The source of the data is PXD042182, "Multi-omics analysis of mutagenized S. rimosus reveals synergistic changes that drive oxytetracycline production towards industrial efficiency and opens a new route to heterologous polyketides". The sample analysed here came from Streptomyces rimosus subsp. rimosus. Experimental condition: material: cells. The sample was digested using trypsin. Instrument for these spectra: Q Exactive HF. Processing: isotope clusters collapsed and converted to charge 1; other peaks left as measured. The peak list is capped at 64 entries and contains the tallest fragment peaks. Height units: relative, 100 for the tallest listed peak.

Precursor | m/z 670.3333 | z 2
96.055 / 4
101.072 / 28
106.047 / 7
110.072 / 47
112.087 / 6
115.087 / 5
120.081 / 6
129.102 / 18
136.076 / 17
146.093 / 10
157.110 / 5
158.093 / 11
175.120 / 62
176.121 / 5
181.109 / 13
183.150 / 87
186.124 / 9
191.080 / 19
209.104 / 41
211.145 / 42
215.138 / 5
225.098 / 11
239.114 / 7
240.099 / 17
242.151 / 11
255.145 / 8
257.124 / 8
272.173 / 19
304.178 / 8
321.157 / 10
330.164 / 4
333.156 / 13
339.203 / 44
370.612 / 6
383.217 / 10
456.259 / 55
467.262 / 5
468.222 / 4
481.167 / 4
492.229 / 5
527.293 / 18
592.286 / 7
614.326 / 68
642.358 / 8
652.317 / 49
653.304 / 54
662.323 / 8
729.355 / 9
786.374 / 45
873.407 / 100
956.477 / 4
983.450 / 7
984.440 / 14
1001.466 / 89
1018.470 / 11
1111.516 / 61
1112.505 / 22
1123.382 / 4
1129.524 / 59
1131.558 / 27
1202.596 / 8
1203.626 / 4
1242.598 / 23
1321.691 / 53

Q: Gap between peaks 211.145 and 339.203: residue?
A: A difference of 128.058 is observed; it matches glutamine (Q), residue mass 128.059.

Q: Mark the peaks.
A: y1 175.12, y2 272.17, y4 456.26, y5 527.29, y6 614.33, y7 729.36, y8 786.37, y9 873.41, y10 1001.47, y11 1129.52, y12 1242.60, b2 211.15, b3 339.20, b4 467.26, y1-18 157.11, y1-17 158.09, y2-17 255.15, y10-18 983.45, y10-17 984.44, y10-18(2+) 492.23, y11-18 1111.52, y11-17 1112.51, a2 183.15, int(LQ) 242.15, int(QQ) 257.12, imm. Q 101.07, imm. R-17 112.09, y1 iso1 176.12

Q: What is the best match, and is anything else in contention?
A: PLQQSGDSAPSPR 99%

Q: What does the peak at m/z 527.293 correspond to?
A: That's y5 at m/z 527.293, in other words the last 5 residues (APSPR), charge 1+.

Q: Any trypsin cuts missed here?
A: No, none.

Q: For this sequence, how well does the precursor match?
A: Theoretical m/z 670.3337; mass error -0.6 ppm.